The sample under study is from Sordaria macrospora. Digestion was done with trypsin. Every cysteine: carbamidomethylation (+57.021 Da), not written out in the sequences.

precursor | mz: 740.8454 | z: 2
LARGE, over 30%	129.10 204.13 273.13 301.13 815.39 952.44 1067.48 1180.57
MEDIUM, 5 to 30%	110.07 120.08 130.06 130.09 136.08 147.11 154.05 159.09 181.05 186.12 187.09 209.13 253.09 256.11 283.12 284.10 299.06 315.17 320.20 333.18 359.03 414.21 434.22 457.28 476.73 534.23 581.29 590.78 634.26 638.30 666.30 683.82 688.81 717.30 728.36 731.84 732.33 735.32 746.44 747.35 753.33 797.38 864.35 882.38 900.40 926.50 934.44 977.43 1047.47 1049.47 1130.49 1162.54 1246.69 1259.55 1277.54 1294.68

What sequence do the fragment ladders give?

The precursor has m/z 740.8454 and charge 2+, which gives a neutral mass of 1479.676 Da.

y series | from C-terminus | start H2O + H+ (19.018):
y1 147.11: +128.09 = K
y2 204.13: +57.02 = G
y3 333.18: +129.05 = E
y4 434.22: +101.04 = T
y5 581.29: +147.07 = F
y6 728.36: +147.07 = F
y7 815.39: +87.03 = S
y8 952.44: +137.05 = H
y9 1067.48: +115.04 = D
y10 1180.57: +113.09 = L/I
Beyond the last y ion, up to the whole peptide (MH+): 300.11 = a gap that fits H + Y, or N + W (order open)

The b-ion series, read from the N-terminus, with a start of 1.007 (one proton):
b2 301.13: +300.12 = a gap that fits H + Y, or N + W (order open)
b3 414.21: +113.08 = L/I
b5 666.30: +252.09 = a gap that fits D + H (order open)
b6 753.33: +87.03 = S
b7 900.40: +147.07 = F
b8 1047.47: +147.07 = F
b10 1277.54: +230.07 = a gap consistent with D + D
MH+ less water exceeds the last b ion by 185.13, corresponding to a gap that fits G + K (order open)

The steps fix <300.12>LDHSFFTEGK, where a mass stands for residues that they leave open. Read L as L or I.

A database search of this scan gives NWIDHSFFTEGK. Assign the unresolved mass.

300.12: NW, 300.122 by calculation
The whole peptide comes to 1479.678 Da, against 1479.676 measured.

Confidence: 99%
Ion assignments: 147.11 [y1], 204.13 [y2], 333.18 [y3], 434.22 [y4], 581.29 [y5], 728.36 [y6], 815.39 [y7], 952.44 [y8], 476.73 [y8 2+], 1067.48 [y9], 1180.57 [y10], 590.78 [y10 2+], 683.82 [y11 2+], 301.13 [b2], 414.21 [b3], 666.30 [b5], 753.33 [b6], 900.40 [b7], 1047.47 [b8], 1277.54 [b10], 129.10 [y1-H2O], 130.09 [y1-NH3], 186.12 [y2-H2O], 315.17 [y3-H2O], 797.38 [y7-H2O], 934.44 [y8-H2O], 1049.47 [y9-H2O], 283.12 [b2-H2O], 284.10 [b2-NH3], 735.32 [b6-H2O], 882.38 [b7-H2O], 1259.55 [b10-H2O], 273.13 [a2], 638.30 [a5], 731.84 [p-H2O 2+], 732.33 [p-NH3 2+], 253.09 [int DH], 110.07 [imm. H], 120.08 [imm. F], 159.09 [imm. W]